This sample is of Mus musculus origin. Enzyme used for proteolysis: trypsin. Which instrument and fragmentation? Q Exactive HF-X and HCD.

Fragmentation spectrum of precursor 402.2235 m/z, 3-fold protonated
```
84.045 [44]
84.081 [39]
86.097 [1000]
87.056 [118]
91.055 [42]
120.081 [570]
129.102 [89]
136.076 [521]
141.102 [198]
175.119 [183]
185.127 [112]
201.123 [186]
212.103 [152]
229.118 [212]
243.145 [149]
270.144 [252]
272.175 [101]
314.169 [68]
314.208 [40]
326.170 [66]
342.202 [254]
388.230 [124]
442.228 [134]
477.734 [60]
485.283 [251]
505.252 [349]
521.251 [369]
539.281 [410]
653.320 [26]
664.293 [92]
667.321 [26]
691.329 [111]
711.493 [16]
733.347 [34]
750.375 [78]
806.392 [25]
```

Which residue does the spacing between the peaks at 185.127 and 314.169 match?
Difference 129.042, in line with glutamate (E) (residue mass 129.043).

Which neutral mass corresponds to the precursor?
It comes to 1203.649 Da, via (m/z − 1.00728) × 3.

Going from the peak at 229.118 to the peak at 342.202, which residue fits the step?
Taking the difference yields 113.084, in agreement with leucine or isoleucine (L/I), residue mass 113.084.

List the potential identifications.
IDIIPNPQER(+10) - 99%

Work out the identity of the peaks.
86.097: Imm-L/I, 539.281: y4, 342.202: b3, 270.144: y4++, 229.118: b2, 201.123: a2, 212.103: int(PN), 442.228: y3, 87.056: Imm-N, 185.127: y1, 750.375: y6, 314.169: y2, 84.045: Imm-E-H2O, 314.208: a3, 733.347: y6-NH3, 653.320: y5